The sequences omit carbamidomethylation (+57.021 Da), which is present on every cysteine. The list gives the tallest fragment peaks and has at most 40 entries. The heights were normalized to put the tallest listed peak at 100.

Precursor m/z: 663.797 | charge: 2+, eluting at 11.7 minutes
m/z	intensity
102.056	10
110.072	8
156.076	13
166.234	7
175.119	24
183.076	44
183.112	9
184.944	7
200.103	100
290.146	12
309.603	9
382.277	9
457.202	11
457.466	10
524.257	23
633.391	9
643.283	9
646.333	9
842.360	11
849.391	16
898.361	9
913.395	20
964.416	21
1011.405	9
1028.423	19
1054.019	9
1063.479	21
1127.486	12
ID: AQVDAGNM(+15.99)PHDR
How sure: confident
Theoretical neutral mass: 1325.5782 Da | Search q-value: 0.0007 | Observed mass: 1325.579 Da
Marked peaks: 110.072 [imm(H)], 175.119 [y1], 183.076 [b2-NH3], 200.103 [b2], 290.146 [y2], 457.202 [y8 2+], 524.257 [y4], 842.360 [y7], 913.395 [y8], 1011.405 [y9-NH3], 1028.423 [y9], 1127.486 [y10]

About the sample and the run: Protease for the digest: trypsin. Instrument: Q Exactive HF; fragmentation: HCD.